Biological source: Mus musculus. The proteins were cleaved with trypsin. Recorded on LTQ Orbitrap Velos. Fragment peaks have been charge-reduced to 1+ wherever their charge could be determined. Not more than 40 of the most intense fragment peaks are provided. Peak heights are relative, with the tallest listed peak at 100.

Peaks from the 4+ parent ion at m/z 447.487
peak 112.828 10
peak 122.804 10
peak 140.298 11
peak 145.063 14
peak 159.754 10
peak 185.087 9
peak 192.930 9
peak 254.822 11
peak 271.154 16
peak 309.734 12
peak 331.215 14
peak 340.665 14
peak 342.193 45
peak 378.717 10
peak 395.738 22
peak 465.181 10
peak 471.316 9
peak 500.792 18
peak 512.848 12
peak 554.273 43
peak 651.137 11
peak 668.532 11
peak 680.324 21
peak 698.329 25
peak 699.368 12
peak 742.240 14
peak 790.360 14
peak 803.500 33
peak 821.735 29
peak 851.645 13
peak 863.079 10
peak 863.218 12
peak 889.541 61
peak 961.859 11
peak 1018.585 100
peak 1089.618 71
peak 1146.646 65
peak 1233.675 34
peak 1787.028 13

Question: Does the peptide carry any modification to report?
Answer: Yes, it is modified: a TMT 6/10/11-plex tag on K14.

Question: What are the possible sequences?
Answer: NRAPDSGAEVEREK[TMT6plex], very high, 99%

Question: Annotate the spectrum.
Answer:
ion	m/z
y3^2	331.22
y4^2	395.74
y5	889.54
y6	1018.59
y7	1089.62
y8	1146.65
y9	1233.68
b2	271.15
b3	342.19
b5	554.27
b7	698.33
y6-18^2	500.79
b7-18	680.32
b7-18^2	340.67
SG internal	145.06

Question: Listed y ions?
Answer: y3, y4, y5, y6, y7, y8 and y9.

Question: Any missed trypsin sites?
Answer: It contains 2, located after R2 and R12.

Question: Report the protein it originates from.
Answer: Microtubule-associated protein 1A (Map1a, Q9QYR6), residues 606 to 619.

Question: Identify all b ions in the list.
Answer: b2, b3, b5 and b7.